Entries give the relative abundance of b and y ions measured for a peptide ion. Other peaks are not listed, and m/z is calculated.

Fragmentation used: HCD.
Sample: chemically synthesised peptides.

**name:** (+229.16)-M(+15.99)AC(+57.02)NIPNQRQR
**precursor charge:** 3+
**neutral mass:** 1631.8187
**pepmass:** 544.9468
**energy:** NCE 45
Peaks
175.12 100 = y1 | 294.17 6 = y4++ | 303.18 34 = y2 | 377.21 31 = b1 | 399.72 54 = y6++ | 448.24 34 = b2 | 456.26 17 = y7++ | 513.28 23 = y8++ | 593.30 11 = y9++ | 608.27 23 = b3 |
628.82 49 = y10++ | 701.38 6 = y5 | 722.32 23 = b4 | 798.43 69 = y6 | 911.52 6 = y7 | 1256.63 6 = y10

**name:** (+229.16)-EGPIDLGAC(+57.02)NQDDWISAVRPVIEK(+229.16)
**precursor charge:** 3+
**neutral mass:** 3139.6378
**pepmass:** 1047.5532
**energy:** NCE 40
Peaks
359.21 48 = b1 | 376.28 40 = y1 | 416.23 32 = b2 | 505.32 15 = y2 | 513.29 9 = b3 | 614.38 4 = y9++ | 618.40 14 = y3 | 626.37 19 = b4 | 741.40 100 = b5 | 763.97 24 = y11++ |
814.52 37 = y5 | 821.48 11 = y12++ | 854.48 17 = b6 | 911.50 22 = b7 | 970.62 3 = y6 | 982.54 17 = b8 | 1115.58 4 = y17++ | 1140.73 5 = y8 | 1142.57 5 = b9 | 1144.09 3 = y18++ |
1200.63 4 = y19++ | 1227.76 14 = y9 | 1256.61 4 = b10 | 1340.85 9 = y10 | 1526.93 12 = y11 | 1614.73 8 = b13 | 1641.95 4 = y12

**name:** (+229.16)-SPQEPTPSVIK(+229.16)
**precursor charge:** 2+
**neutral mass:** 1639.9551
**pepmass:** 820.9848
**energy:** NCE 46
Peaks
317.20 100 = b1 | 376.28 89 = y1 | 386.76 1 = y5++ | 414.26 6 = b2 | 489.36 54 = y2 | 542.31 41 = b3 | 588.43 15 = y3 | 671.36 30 = b4 | 675.46 13 = y4 | 768.41 5 = b5 |
772.51 38 = y5 | 869.46 4 = b6 | 873.56 4 = y6 | 970.61 6 = y7 | 1053.54 1 = b8

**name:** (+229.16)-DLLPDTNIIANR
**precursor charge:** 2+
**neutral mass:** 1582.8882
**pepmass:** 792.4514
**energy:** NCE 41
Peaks
175.12 32 = y1 | 289.16 5 = y2 | 345.20 100 = b1 | 360.20 7 = y3 | 458.28 65 = b2 | 473.28 4 = y4 | 571.37 63 = b3 | 783.45 22 = b5 | 801.46 48 = y7 | 884.49 11 = b6 |
916.48 5 = y8 | 998.54 22 = b7 | 1013.54 36 = y9 | 1111.62 5 = b8 | 1126.62 6 = y10 | 1239.71 17 = y11

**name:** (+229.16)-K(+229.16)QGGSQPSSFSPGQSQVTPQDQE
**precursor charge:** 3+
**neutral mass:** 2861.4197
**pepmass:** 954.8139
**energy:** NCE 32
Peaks
276.12 4 = y2 | 391.15 5 = y3 | 458.78 2 = b5++ | 519.20 5 = y4 | 522.81 16 = b6++ | 587.43 5 = b1 | 614.86 7 = b8++ | 616.26 100 = y5 | 658.37 14 = b9++ | 715.49 3 = b2 |
717.30 29 = y6 | 731.91 22 = b10++ | 775.42 64 = b11++ | 823.95 2 = b12++ | 852.46 7 = b13++ | 916.49 22 = b14++ | 960.00 15 = b15++ | 1024.03 30 = b16++ | 1044.62 21 = b6 | 1073.57 30 = b17++ |
1124.09 32 = b18++ | 1228.70 3 = b8 | 1294.16 2 = b21++ | 1313.60 5 = y12 | 1315.74 3 = b9 | 1462.81 7 = b10 | 1549.84 10 = b11

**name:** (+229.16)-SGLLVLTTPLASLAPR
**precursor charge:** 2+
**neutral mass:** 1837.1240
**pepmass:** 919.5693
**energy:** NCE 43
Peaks
175.12 14 = y1 | 272.17 27 = y2 | 317.20 25 = b1 | 343.21 12 = y3 | 374.22 62 = b2 | 456.29 8 = y4 | 487.31 100 = b3 | 543.32 7 = y5 | 600.39 87 = b4 | 614.36 6 = y6 |
699.46 55 = b5 | 727.45 1 = y7 | 812.54 21 = b6 | 824.50 18 = y8 | 913.59 9 = b7 | 925.55 6 = y9 | 1014.64 5 = b8 | 1026.59 13 = y10 | 1139.68 16 = y11 | 1238.75 13 = y12 |
1351.83 8 = y13 | 1464.91 2 = y14 | 1521.94 4 = y15 | 1664.02 2 = b15

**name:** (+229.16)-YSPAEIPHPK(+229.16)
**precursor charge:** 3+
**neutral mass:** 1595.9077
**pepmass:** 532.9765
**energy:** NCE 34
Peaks
237.17 2 = y2++ | 305.70 10 = y3++ | 354.22 15 = y4++ | 376.28 7 = y1 | 393.23 3 = b1 | 410.77 3 = y5++ | 473.33 100 = y2 | 480.27 8 = b2 | 559.33 1 = y8++ | 562.80 3 = b8++ |
610.39 5 = y3 | 648.36 8 = b4 | 707.44 11 = y4 | 777.40 42 = b5 | 890.48 21 = b6